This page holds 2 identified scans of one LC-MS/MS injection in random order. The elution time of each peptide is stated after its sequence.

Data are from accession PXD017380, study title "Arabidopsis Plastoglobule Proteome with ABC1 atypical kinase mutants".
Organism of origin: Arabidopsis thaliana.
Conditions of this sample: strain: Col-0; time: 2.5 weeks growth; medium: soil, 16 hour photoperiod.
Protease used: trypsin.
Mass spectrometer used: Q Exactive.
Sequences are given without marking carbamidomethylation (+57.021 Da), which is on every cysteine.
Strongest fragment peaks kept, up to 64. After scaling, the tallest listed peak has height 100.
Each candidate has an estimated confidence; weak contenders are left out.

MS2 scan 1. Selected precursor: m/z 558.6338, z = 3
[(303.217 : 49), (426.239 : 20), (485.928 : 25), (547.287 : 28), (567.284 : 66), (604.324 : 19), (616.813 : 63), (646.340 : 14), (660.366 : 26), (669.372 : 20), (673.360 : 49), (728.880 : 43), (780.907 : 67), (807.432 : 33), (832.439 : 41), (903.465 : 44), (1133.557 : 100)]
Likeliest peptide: LSQLVTEAYKDAHAK
Confidence: very strong, 99%
Assignments:
[(303.217 : 49) [?], (426.239 : 20) [y_4], (485.928 : 25) [?], (547.287 : 28) [?], (567.284 : 66) [y_10^2], (604.324 : 19) [?], (616.813 : 63) [y_11^2], (646.340 : 14) [?], (660.366 : 26) [?], (669.372 : 20) [y_6], (673.360 : 49) [y_12^2], (728.880 : 43) [b_13^2], (780.907 : 67) [y_14^2], (807.432 : 33) [?], (832.439 : 41) [y_7], (903.465 : 44) [y_8], (1133.557 : 100) [y_10]]
Retention time: 27.9 min

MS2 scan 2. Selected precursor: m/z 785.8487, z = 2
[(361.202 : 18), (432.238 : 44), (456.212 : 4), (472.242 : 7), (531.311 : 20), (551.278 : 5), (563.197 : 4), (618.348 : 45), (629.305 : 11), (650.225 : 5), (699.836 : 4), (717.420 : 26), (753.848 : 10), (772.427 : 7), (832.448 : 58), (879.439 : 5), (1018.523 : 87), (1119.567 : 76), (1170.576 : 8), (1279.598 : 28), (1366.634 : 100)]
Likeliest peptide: GM[Oxidation]SCTWDVSVAVDK
Confidence: very strong, 99%
Assignments:
[(361.202 : 18) [y_3], (432.238 : 44) [y_4], (456.212 : 4) [?], (472.242 : 7) [?], (531.311 : 20) [y_5], (551.278 : 5) [y_10-H2O^2], (563.197 : 4) [?], (618.348 : 45) [y_6], (629.305 : 11) [?], (650.225 : 5) [?], (699.836 : 4) [?], (717.420 : 26) [y_7], (753.848 : 10) [prec-CH4SO^2], (772.427 : 7) [?], (832.448 : 58) [y_8], (879.439 : 5) [?], (1018.523 : 87) [y_9], (1119.567 : 76) [y_10], (1170.576 : 8) [?], (1279.598 : 28) [y_11], (1366.634 : 100) [y_12]]
Retention time: 32.1 min